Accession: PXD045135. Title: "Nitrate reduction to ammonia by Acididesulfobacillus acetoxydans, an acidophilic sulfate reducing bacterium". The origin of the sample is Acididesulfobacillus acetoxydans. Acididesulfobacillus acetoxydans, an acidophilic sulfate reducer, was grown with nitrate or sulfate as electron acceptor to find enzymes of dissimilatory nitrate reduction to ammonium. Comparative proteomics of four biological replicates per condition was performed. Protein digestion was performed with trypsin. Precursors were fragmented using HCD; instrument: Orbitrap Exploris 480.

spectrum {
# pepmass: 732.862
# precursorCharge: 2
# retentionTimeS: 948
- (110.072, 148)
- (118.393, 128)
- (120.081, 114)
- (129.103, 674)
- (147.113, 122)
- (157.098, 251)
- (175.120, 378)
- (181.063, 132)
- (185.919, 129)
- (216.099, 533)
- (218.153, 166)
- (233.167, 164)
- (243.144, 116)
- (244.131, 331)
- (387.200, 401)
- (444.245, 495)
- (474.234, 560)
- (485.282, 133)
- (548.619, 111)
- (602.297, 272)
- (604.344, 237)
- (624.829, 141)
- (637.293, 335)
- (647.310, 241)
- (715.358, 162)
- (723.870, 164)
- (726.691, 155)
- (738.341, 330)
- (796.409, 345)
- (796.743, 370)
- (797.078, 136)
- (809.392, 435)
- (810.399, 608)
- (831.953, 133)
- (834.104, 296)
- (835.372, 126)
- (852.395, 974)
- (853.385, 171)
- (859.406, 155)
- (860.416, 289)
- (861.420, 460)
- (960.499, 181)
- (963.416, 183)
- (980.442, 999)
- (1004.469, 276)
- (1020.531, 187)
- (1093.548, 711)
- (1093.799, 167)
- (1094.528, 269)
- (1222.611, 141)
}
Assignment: GVSQLQNTYSPDR (0.99)
Matched intensity: 52% | Protein match: Dimethyl sulfoxide reductase DmsA (DEACI_1722, A0A8S0WHC7) | Taxon: Acididesulfobacillus acetoxydans | Stretches of unproven order: G1-V2, P11-D12
Interpreted peaks: 980.442 (y8), 852.395 (y7), 1093.548 (y9), 129.103 (a2), 810.399 (b8-H2O), 474.234 (y4), 216.099 (int. SQ), 387.200 (y3), 175.120 (y1), 637.293 (y5), 244.131 (b3), 738.341 (y6), 602.297 (y10-H2O^2+), 157.098 (b2), 963.416 (y8-NH3), 835.372 (y7-NH3)